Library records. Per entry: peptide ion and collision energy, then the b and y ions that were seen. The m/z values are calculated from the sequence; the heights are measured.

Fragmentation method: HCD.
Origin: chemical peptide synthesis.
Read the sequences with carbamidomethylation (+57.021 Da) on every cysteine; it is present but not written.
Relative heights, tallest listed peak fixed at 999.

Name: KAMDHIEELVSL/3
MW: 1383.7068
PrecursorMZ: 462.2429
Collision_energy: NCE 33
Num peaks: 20
110.071 61 immonium H
132.102 988 y1
200.139 10 b2
219.134 848 y2
292.136 26 b5++
318.202 38 y3
331.180 9 b3
348.679 67 b6++
413.200 284 b7++
446.207 36 b4
477.721 999 b8++
534.263 442 b9++
583.266 135 b5
583.797 35 b10++
627.313 12 b11++
696.350 90 b6
825.392 53 b7
954.435 254 b8
1067.519 160 b9
1166.587 6 b10

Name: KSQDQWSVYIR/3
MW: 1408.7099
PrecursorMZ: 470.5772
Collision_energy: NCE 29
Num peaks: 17
175.119 180 y1
216.134 29 b2
226.137 37 y3++
275.671 8 y4++
288.203 161 y2
344.193 57 b3
387.182 16 b6++
451.266 886 y3
459.220 141 b4
476.256 144 y7++
550.335 632 y4
587.278 203 b5
637.367 999 y5
773.358 73 b6
823.446 135 y6
860.390 53 b7
959.458 16 b8

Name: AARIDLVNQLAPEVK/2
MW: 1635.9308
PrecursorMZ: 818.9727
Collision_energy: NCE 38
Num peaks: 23
143.081 48 b2
147.113 500 y1
246.181 927 y2
299.183 150 b3
370.227 58 b7++
375.224 105 y3
412.267 47 b4
427.248 225 b8++
472.277 999 y4
491.277 284 b9++
527.294 580 b5
543.314 176 y5
547.819 54 b10++
640.378 449 b6
656.398 30 y6
739.446 642 b7
853.489 397 b8
898.499 33 y8
981.548 702 b9
1094.632 350 b10
1165.669 558 b11
1262.722 14 b12
1391.764 195 b13

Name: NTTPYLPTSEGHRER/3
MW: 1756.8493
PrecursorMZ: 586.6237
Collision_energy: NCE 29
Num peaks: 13
175.119 19 y1
216.098 139 b2
317.146 20 b3
327.675 5 y5++
534.763 195 y9++
591.305 101 y10++
654.343 15 y5
672.836 102 y11++
721.363 999 y12++
771.887 213 y13++
822.410 13 y14++
870.418 4 y7
1068.518 14 y9